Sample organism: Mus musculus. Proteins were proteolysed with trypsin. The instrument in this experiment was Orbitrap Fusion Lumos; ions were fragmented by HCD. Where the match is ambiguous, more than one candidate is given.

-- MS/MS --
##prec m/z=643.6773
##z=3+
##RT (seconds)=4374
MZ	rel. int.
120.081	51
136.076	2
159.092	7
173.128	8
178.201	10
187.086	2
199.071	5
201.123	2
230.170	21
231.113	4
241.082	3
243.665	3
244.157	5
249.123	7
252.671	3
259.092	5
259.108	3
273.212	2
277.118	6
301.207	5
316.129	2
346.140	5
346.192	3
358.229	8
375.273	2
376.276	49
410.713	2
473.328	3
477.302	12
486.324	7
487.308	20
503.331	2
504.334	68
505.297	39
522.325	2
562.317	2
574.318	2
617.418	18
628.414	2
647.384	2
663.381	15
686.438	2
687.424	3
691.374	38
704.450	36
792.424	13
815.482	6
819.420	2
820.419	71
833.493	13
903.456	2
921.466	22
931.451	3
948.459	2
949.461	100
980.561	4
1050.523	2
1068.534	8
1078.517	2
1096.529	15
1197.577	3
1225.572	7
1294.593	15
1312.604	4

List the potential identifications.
{"(tmt)-AGFWEEFESLQK(tmt)": "99%"}

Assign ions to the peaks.
949.461 b(6), 820.419 b(5), 504.334 y(2), 120.081 immonium F, 376.276 y(1), 505.297 b(3), 691.374 b(4), 704.450 y(4), 921.466 a(6), 230.170 cleaved tag, 487.308 y(2)-NH3, 617.418 y(3), 663.381 a(4), 1294.593 b(9)-H2O, 1096.529 b(7), 833.493 y(5), 792.424 a(5), 477.302 a(3), 358.229 b(2), 173.128 internal-SL-CO, 1068.534 a(7), 159.092 immonium W, 1225.572 b(8), 249.123 internal-EF-CO, 486.324 y(2)-H2O, 277.118 internal-EF, 815.482 y(5)-H2O, 301.207 b(1), 244.157 y(2)-NH3++, 259.092 internal-EE, 1312.604 b(9), 980.561 y(6), 1197.577 a(8), 241.082 internal-EE-H2O, 931.451 b(6)-H2O, 687.424 y(4)-NH3, 259.108 internal-EF-H2O, 252.671 y(2)++, 201.123 internal-SL, 273.212 a(1), 1078.517 b(7)-H2O, 686.438 y(4)-H2O, 316.129 internal-WE

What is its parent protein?
Tyrosine-protein phosphatase non-receptor type 6 (Ptpn6, P29351), residues 242 to 253.